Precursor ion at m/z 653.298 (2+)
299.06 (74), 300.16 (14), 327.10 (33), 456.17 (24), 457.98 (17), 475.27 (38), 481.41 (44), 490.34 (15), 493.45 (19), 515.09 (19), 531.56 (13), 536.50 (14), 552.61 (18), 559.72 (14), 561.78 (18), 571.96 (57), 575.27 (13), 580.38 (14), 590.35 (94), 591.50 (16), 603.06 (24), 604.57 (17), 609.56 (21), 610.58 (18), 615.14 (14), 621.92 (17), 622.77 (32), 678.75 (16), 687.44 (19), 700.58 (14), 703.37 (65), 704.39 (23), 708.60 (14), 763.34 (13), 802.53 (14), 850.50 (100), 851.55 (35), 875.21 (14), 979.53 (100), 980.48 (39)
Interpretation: YYEFLDYHR
Probability: 0.99
Theoretical neutral mass: 1304.5826 Da
Share of listed intensity explained: 60%
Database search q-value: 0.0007
Measured neutral mass: 1304.581 Da
Order not shown by the fragments: Y7-R9
Annotation: 299.06 -> a2 | 327.10 -> b2 | 456.17 -> b3 | 475.27 -> y3 | 490.34 -> y7^2 | 571.96 -> y8^2 | 590.35 -> y4 | 591.50 -> y4 iso1 | 703.37 -> y5 | 704.39 -> y5 iso1 | 850.50 -> y6 | 851.55 -> y6 iso1 | 979.53 -> y7 | 980.48 -> y7 iso1

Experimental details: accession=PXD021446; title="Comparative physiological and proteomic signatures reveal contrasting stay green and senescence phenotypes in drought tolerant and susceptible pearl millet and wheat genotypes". Species in the dataset: Triticum aestivum and [Pennisetum] glaucum subsp. monodii. SDS/phenol protein extraction, SDS-PAGE pre-fractionation, in-gel trypsin digestion; 1 µg peptides on EASY-Spray C18 50 cm column, 90 min gradient, nESI-MS/MS on LTQ Orbitrap Elite, top-20 CID data-dependent acquisition; NSAF label-free quantification. Experimental condition: extract: total protein, SDS-PAGE pre-fractionated, in-gel tryptic digest. The enzyme used for digestion was trypsin. Mass spectrometer LTQ Orbitrap Elite, fragmentation CID. MS2 resolution: low (0.5 m/z tolerance).